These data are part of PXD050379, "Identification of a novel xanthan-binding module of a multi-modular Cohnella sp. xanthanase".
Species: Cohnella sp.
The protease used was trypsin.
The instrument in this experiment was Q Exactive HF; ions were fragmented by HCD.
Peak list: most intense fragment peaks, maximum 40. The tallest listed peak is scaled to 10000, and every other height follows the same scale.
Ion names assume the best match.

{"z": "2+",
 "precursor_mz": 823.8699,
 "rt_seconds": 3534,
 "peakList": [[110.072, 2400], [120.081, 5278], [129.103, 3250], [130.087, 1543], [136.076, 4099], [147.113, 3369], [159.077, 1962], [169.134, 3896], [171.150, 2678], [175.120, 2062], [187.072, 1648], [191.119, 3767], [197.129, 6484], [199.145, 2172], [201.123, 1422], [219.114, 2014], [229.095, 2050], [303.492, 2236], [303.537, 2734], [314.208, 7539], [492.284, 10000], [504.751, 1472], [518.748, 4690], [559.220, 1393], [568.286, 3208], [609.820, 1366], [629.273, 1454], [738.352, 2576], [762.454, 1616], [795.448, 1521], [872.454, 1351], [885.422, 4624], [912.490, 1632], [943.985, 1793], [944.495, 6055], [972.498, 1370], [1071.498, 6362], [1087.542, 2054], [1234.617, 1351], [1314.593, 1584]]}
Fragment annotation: [(147.113, "y1+ +K"), (492.284, "y4+ +PTF"), (738.352, "y6+ +MD"), (885.422, "y7+ +F"), (1071.498, "y8+ +W"), (1314.593, "y10+ +NE"), (219.114, "b2+ +AF"), (129.103, "y1-H2O+"), (130.087, "y1-NH3+"), (559.220, "b5-NH3+"), (191.119, "a2+"), (120.081, "imm. F")]
Suggested sequence: AFNNEWFMDPTFK
Match confidence: almost certain, 99%
Chemical formula: C78H103N17O21S
Calculated monoisotopic mass: 1645.7235 Da
Explained intensity: 38%
Backbone bonds with an ion: 7 of 12
Stretches of unproven order: A1-F2, N4-E5, M8-D9, P10-F12